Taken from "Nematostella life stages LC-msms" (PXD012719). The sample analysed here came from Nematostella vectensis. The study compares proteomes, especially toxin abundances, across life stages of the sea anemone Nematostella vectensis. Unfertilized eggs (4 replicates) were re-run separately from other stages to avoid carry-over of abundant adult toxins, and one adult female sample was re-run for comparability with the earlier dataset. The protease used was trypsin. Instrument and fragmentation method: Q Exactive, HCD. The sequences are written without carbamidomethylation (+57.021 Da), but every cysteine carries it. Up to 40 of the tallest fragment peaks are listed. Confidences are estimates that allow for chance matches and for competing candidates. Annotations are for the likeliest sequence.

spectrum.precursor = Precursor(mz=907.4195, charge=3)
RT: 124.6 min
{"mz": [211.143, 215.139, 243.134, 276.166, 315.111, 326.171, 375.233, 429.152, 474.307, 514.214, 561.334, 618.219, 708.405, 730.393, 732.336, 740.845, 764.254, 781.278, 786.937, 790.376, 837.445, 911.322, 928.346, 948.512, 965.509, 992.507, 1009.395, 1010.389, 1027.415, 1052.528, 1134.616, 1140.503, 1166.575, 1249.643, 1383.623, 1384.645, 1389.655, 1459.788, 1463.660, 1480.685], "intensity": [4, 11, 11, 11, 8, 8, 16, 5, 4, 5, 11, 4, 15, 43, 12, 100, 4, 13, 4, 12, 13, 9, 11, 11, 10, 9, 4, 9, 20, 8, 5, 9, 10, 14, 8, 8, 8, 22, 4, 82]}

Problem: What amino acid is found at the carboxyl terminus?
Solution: Arginine, i.e. R.

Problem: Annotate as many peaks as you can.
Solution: b8 = 1027.415, y3 = 375.233, y6 = 708.405, y7 = 837.445, b6 = 781.278, y13-H2O(2+) = 732.336, y5 = 561.334, y2 = 276.166, b7 = 928.346, y8 = 965.509, b8-NH3 = 1010.389, b7-NH3 = 911.322, b9 = 1140.503, y9 = 1052.528, internal-PGC = 315.111, y13-H2O = 1463.660, b6-NH3 = 764.254, b5 = 618.219, b8-H2O = 1009.395, y4 = 474.307

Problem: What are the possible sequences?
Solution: CLDNDYFVLVPGCDSQEFSVVTR
Conf.: 99%
Other candidates: none close

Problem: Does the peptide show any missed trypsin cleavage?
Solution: No.

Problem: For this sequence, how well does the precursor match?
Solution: The theoretical value, m/z 907.4159, yields a relative error of +4.0 ppm.

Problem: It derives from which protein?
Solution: cystathionine beta-synthase (NEMVEDRAFT_v1g165248, A7S1D2), residues 492 to 514.